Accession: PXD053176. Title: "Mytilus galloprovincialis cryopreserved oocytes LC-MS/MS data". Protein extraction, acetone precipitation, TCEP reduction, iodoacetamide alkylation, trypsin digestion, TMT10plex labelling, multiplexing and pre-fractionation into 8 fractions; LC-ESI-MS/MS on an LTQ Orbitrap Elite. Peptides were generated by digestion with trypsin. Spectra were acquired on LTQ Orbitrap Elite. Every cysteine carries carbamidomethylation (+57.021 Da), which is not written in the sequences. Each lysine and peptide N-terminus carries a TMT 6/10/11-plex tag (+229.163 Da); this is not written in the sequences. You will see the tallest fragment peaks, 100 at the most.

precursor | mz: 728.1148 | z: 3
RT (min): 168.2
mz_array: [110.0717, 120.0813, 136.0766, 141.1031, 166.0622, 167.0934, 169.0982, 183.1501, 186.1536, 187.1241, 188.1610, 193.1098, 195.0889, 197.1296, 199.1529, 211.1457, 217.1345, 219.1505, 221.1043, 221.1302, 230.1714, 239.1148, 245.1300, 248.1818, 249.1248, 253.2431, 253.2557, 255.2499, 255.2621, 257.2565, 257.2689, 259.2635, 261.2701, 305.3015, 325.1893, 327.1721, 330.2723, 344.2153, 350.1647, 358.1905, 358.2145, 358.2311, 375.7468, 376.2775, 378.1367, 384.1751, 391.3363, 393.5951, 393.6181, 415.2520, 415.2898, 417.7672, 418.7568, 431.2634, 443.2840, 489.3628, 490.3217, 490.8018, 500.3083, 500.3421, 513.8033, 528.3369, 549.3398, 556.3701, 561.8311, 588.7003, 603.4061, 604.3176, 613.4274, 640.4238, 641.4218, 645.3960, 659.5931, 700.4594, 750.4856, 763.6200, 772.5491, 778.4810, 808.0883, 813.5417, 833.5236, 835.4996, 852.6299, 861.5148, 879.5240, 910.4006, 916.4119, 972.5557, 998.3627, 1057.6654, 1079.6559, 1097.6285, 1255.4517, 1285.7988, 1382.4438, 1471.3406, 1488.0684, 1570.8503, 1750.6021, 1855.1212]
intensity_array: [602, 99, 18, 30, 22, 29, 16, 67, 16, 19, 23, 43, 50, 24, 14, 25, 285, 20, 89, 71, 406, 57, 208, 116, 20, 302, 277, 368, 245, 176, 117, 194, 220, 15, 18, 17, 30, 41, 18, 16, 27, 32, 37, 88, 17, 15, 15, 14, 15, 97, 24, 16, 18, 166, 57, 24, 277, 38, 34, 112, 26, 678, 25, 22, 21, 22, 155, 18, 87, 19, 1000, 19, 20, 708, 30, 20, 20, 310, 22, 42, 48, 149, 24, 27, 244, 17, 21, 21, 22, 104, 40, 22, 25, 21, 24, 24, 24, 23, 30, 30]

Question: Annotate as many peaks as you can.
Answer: 641.4218 -> b4, 700.4594 -> y4, 528.3369 -> b3, 110.0717 -> imm. H, 230.1714 -> tag ion, 778.4810 -> b5, 217.1345 -> PF-CO internal, 490.3217 -> y2, 879.5240 -> b6, 245.1300 -> PF internal, 431.2634 -> b6-H2O^2, 603.4061 -> y3, 500.3421 -> a3, 1057.6654 -> y7, 120.0813 -> imm. F, 415.2520 -> b2, 221.1043 -> HT-H2O internal, 376.2775 -> y1, 613.4274 -> a4, 221.1302 -> TF-CO internal, 183.1501 -> LP-CO internal, 239.1148 -> HT internal, 813.5417 -> y5, 358.2311 -> b1, 750.4856 -> a5, 861.5148 -> b6-H2O, 358.2145 -> PFL internal, 513.8033 -> b7^2, 211.1457 -> LP internal, 197.1296 -> VP internal, 249.1248 -> TF internal, 325.1893 -> PLN internal

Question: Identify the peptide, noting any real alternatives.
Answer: QGLIHTFVPFLPLNK, 0.99